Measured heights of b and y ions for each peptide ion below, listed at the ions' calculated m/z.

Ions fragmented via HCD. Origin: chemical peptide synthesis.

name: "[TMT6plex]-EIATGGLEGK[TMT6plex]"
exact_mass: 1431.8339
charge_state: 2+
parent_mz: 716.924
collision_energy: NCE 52
data:
- [359.213, 1000, "b1"]
- [376.276, 60, "y1"]
- [433.297, 110, "y2"]
- [472.297, 240, "b2"]
- [543.334, 110, "b3"]
- [562.340, 40, "y3"]
- [644.382, 30, "b4"]
- [701.403, 30, "b5"]
- [758.425, 40, "b6"]

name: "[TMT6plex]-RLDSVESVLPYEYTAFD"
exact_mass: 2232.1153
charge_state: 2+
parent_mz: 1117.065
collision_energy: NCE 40
data:
- [281.113, 422, "y2"]
- [386.271, 281, "b1"]
- [558.317, 1000, "b8²⁺"]
- [614.382, 969, "b3"]
- [614.859, 859, "b9²⁺"]
- [663.385, 281, "b10²⁺"]
- [701.414, 156, "b4"]
- [744.917, 94, "b11²⁺"]
- [800.483, 94, "b5"]
- [809.438, 141, "b12²⁺"]
- [929.525, 640, "b6"]
- [1016.557, 844, "b7"]
- [1115.626, 890, "b8"]
- [1228.710, 890, "b9"]
- [1617.869, 109, "b12"]

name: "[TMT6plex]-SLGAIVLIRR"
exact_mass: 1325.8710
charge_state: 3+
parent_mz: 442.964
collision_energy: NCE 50
data:
- [175.119, 660, "y1"]
- [222.656, 10, "y3²⁺"]
- [279.198, 10, "y4²⁺"]
- [317.202, 410, "b1"]
- [328.732, 20, "y5²⁺"]
- [331.220, 20, "y2"]
- [430.286, 310, "b2"]
- [444.304, 20, "y3"]
- [487.308, 1000, "b3"]
- [558.345, 470, "b4"]
- [656.457, 10, "y5"]
- [671.429, 60, "b5"]
- [770.497, 10, "b6"]

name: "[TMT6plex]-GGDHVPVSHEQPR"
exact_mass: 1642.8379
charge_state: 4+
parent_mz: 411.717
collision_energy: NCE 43
data:
- [175.119, 200, "y1"]
- [272.172, 140, "y2"]
- [287.192, 20, "b1"]
- [298.653, 110, "b4²⁺"]
- [333.670, 60, "y5²⁺"]
- [344.213, 60, "b2"]
- [400.230, 110, "y3"]
- [459.240, 1000, "b3"]
- [529.273, 160, "y4"]
- [596.299, 130, "b4"]
- [666.332, 50, "y5"]
- [735.370, 10, "b12²⁺"]
- [753.364, 110, "y6"]
- [852.432, 40, "y7"]

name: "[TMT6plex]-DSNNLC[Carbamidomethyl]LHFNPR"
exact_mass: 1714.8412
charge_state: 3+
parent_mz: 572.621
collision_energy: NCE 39
data:
- [175.119, 160, "y1"]
- [272.172, 250, "y2"]
- [335.675, 290, "y5²⁺"]
- [345.197, 130, "b1"]
- [386.215, 140, "y3"]
- [432.229, 150, "b2"]
- [472.232, 50, "y7²⁺"]
- [533.283, 640, "y4"]
- [546.272, 510, "b3"]
- [592.290, 50, "b8²⁺"]
- [660.315, 1000, "b4"]
- [670.342, 570, "y5"]
- [773.399, 330, "b5"]
- [783.426, 350, "y6"]
- [933.430, 190, "b6"]
- [943.457, 310, "y7"]
- [1046.514, 70, "b7"]
- [1056.541, 30, "y8"]

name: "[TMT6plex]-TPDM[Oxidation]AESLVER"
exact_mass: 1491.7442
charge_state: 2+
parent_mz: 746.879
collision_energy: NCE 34
data:
- [175.119, 460, "y1"]
- [304.162, 40, "y2"]
- [331.218, 1000, "b1"]
- [403.230, 30, "y3"]
- [516.314, 110, "y4"]
- [543.298, 430, "b3"]
- [581.774, 30, "y10²⁺"]
- [603.346, 230, "y5"]
- [690.333, 30, "b4"]
- [732.389, 40, "y6"]
- [803.426, 110, "y7"]
- [890.413, 30, "b6"]
- [950.461, 80, "y8"]
- [977.445, 30, "b7"]
- [1065.488, 20, "y9"]
- [1090.529, 20, "b8"]
- [1162.541, 150, "y10"]
- [1318.640, 30, "b10"]

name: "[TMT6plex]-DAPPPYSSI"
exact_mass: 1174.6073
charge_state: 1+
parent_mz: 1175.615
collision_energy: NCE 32
data:
- [219.134, 10, "y2"]
- [345.197, 290, "b1"]
- [416.234, 500, "b2"]
- [513.287, 560, "b3"]
- [566.282, 110, "y5"]
- [610.340, 80, "b4"]
- [663.335, 760, "y6"]
- [760.388, 1000, "y7"]
- [831.425, 50, "y8"]
- [870.456, 70, "b6"]
- [957.488, 70, "b7"]
- [1044.520, 30, "b8"]

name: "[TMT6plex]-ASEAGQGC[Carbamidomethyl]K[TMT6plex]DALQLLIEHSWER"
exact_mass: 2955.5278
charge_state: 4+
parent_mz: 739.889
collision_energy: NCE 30
data:
- [175.119, 217, "y1"]
- [357.670, 174, "y5²⁺"]
- [422.191, 130, "y6²⁺"]
- [478.733, 217, "y7²⁺"]
- [490.241, 87, "y3"]
- [517.282, 87, "b3"]
- [535.275, 130, "y8²⁺"]
- [577.273, 304, "y4"]
- [588.319, 174, "b4"]
- [591.817, 87, "y9²⁺"]
- [645.341, 130, "b5"]
- [674.358, 130, "b9²⁺"]
- [712.388, 130, "y11²⁺"]
- [714.332, 565, "y5"]
- [731.872, 304, "b10²⁺"]
- [767.390, 652, "b11²⁺"]
- [773.399, 130, "b6"]
- [794.095, 87, "b18³⁺"]
- [823.105, 87, "b19³⁺"]
- [823.932, 609, "b12²⁺"]
- [830.421, 43, "b7"]
- [843.374, 696, "y6"]
- [887.962, 1000, "b13²⁺"]
- [928.146, 87, "b21³⁺"]
- [944.504, 652, "b14²⁺"]
- [956.458, 783, "y7"]
- [1001.046, 435, "b15²⁺"]
- [1057.588, 130, "b16²⁺"]
- [1069.542, 435, "y8"]
- [1092.575, 43, "y16²⁺"]
- [1122.109, 174, "b17²⁺"]
- [1182.627, 217, "y9"]
- [1310.685, 87, "y10"]

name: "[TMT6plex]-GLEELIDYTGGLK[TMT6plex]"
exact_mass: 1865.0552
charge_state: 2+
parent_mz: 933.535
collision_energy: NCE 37
data:
- [287.192, 390, "b1"]
- [376.276, 810, "y1"]
- [400.276, 380, "b2"]
- [489.360, 170, "y2"]
- [529.318, 580, "b3"]
- [546.381, 240, "y3"]
- [548.316, 20, "y8²⁺"]
- [603.403, 480, "y4"]
- [658.361, 1000, "b4"]
- [704.450, 350, "y5"]
- [771.445, 680, "b5"]
- [867.514, 570, "y6"]
- [884.529, 290, "b6"]
- [982.541, 350, "y7"]
- [999.556, 690, "b7"]
- [1095.625, 170, "y8"]
- [1162.619, 110, "b8"]
- [1208.709, 90, "y9"]
- [1263.667, 60, "b9"]
- [1320.688, 40, "b10"]
- [1337.751, 60, "y10"]
- [1377.710, 70, "b11"]
- [1466.794, 40, "y11"]
- [1490.794, 40, "b12"]
- [1579.878, 20, "y12"]

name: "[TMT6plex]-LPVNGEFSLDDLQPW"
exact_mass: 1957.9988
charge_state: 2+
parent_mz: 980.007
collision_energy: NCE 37
data:
- [205.097, 170, "y1"]
- [302.150, 1000, "y2"]
- [343.254, 270, "b1"]
- [440.307, 20, "b2"]
- [539.375, 110, "b3"]
- [653.418, 90, "b4"]
- [710.440, 50, "b5"]
- [839.482, 190, "b6"]
- [986.551, 60, "b7"]
- [1073.583, 50, "b8"]
- [1301.694, 30, "b10"]
- [1416.721, 60, "b11"]
- [1529.805, 10, "b12"]

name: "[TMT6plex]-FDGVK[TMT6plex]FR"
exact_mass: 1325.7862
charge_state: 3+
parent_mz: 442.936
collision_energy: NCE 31
data:
- [175.119, 250, "y1"]
- [322.187, 20, "y2"]
- [340.226, 10, "y3²⁺"]
- [377.239, 40, "b1"]
- [418.271, 1000, "y5²⁺"]
- [475.785, 50, "y6²⁺"]
- [492.266, 420, "b2"]
- [503.310, 360, "b5²⁺"]
- [549.287, 140, "b3"]
- [576.845, 160, "b6²⁺"]
- [648.355, 30, "b4"]